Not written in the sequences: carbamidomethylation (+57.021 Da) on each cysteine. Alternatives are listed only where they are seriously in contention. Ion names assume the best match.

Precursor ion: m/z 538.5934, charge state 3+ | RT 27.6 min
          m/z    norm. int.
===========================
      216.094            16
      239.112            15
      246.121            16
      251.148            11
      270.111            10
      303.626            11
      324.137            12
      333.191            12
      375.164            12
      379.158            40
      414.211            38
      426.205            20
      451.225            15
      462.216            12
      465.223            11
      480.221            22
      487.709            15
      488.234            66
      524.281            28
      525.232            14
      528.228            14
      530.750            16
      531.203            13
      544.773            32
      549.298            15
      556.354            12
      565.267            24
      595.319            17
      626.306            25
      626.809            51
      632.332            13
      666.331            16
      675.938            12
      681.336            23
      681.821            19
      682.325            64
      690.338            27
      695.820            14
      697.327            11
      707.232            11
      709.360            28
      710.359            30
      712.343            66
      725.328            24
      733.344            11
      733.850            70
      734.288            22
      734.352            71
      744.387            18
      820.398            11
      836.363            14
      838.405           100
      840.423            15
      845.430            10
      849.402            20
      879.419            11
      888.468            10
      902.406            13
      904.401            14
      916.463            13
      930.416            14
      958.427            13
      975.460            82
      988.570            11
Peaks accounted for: 524.28 [y(4)]; 595.32 [y(5) +A]; 709.36 [y(6) +N]; 838.41 [y(7) +E]; 975.46 [y(8) +H]; 488.23 [y(8)(2+)]; 544.77 [y(9)(2+) +L]; 626.31 [y(10)(2+) +Y]; 690.34 [y(11)(2+) +Q]; 733.85 [y(12)(2+) +S]; 820.40 [y(7)-18]; 958.43 [y(8)-17]; 681.34 [y(11)-18(2+)]; 681.82 [y(11)-17(2+)]; 379.16 [int(SQY)]; 414.21 [int(YLH)]; 734.35 [y(12)(2+)+i]
Rank 1: FSQYLHENASYVR
Probability: 0.99
Close rivals: none
Formula: C73H104N20O22
Monoisotopic mass: 1612.7634 Da
Precursor mass error: -3.1 ppm
Cleavages seen: 9 of 12
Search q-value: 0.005
From protein: Protein phosphatase 1 regulatory subunit 21 (PPP1R21, Q6ZMI0)
Protein positions: 300-312
Protein's organism: Homo sapiens
Order not fixed by the main ion series: S10-R13

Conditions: The analysed material came from Homo sapiens. Experimental condition: material: esophagogastric junction tissue. The protease here was trypsin. The spectra were recorded on autoflex.